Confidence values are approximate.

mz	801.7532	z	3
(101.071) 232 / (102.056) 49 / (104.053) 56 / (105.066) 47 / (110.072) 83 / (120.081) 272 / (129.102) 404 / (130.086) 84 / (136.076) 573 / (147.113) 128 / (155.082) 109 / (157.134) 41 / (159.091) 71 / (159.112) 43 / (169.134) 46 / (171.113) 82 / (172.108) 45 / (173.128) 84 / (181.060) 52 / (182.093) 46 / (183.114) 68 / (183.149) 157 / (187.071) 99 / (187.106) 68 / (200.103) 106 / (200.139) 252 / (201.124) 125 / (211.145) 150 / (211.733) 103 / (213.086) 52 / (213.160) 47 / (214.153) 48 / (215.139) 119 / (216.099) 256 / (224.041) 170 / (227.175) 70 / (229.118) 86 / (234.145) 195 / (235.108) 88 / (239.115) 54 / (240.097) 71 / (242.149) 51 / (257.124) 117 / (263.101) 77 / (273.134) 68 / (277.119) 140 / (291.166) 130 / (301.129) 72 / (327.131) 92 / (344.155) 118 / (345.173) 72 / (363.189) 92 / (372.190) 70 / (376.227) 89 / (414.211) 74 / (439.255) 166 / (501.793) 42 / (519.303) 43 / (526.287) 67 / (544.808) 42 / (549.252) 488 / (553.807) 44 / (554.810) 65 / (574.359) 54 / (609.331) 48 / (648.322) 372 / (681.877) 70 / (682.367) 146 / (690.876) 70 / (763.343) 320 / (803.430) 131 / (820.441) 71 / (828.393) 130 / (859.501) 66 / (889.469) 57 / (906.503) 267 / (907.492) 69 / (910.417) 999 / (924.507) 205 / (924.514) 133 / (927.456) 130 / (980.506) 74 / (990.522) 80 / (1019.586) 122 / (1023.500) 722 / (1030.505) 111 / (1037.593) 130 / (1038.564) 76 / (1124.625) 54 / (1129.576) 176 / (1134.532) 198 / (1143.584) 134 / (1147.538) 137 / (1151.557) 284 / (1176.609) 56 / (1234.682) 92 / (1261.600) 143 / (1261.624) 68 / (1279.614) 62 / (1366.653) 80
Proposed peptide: QAAKPLLDSLSQQIFDVGEESK 0.99
Chemical formula: C105H171N27O37
Bond coverage: 13 of 21
Protein: Uncharacterized oxidoreductase YfjR (yfjR, O34969)
Residues: 144-165
Species: Bacillus subtilis
Peaks accounted for: [(101.071, "a1"), (102.056, "E immonium"), (120.081, "F immonium"), (129.102, "y1-H2O"), (130.086, "y1-NH3"), (147.113, "y1"), (172.108, "a2"), (173.128, "internal SL-CO"), (182.093, "b2-H2O"), (183.114, "internal SL-H2O"), (183.149, "internal PL-CO"), (187.071, "internal GE"), (200.103, "b2"), (200.139, "internal AK"), (201.124, "internal SL"), (211.145, "internal PL"), (214.153, "internal QI-CO"), (216.099, "internal SQ"), (227.175, "internal LL"), (229.118, "internal LD"), (234.145, "y2"), (235.108, "internal FD-CO"), (242.149, "internal QI"), (257.124, "internal QQ"), (263.101, "internal FD"), (344.155, "internal SQQ"), (345.173, "y3-H2O"), (363.189, "y3"), (439.255, "internal PLLD"), (519.303, "b10²⁺"), (526.287, "internal PLLDS"), (549.252, "y5"), (553.807, "b11-H2O²⁺"), (648.322, "y6"), (681.877, "b13-H2O²⁺"), (682.367, "b13-NH3²⁺"), (690.876, "b13²⁺"), (763.343, "y7"), (906.503, "b9-H2O"), (907.492, "b9-NH3"), (910.417, "y8"), (924.514, "b9"), (1019.586, "b10-H2O"), (1023.500, "y9"), (1037.593, "b10"), (1124.625, "b11"), (1129.576, "y21-NH3²⁺"), (1134.532, "y10-NH3"), (1151.557, "y10"), (1234.682, "b12-H2O"), (1261.600, "y11-H2O"), (1279.614, "y11"), (1366.653, "y12")]

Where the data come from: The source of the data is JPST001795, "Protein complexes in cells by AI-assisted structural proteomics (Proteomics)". The sample was taken from Bacillus subtilis subsp. subtilis str. 168. The proteins were cleaved with trypsin. The instrument was Q Exactive.